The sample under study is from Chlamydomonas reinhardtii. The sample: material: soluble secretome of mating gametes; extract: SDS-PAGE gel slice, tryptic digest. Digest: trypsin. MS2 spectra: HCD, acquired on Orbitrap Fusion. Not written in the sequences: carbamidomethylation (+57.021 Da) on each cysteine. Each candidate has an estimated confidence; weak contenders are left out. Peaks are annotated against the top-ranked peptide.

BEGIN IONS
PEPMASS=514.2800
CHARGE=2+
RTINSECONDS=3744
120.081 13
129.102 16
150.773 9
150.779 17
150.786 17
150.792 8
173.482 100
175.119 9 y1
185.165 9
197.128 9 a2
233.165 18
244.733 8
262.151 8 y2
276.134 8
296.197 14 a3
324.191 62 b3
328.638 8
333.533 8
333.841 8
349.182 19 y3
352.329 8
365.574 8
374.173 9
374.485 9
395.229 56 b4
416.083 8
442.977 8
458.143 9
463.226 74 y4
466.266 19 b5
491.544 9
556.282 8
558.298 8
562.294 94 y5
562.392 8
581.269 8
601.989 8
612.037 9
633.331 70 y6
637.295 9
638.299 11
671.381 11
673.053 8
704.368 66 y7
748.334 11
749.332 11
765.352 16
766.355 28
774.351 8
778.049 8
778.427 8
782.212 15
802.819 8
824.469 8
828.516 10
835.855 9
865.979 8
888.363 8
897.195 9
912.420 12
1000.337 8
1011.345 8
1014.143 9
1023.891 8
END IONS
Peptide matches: {"[Gln->pyro-Glu]-QLVAAVNSSR": "99%"}
PTMs: cyclisation to pyroglutamate on the N-terminus
Monoisotopic mass: 1026.5458 Da
Precursor error: -0.4 ppm
Organism: Chlamydomonas reinhardtii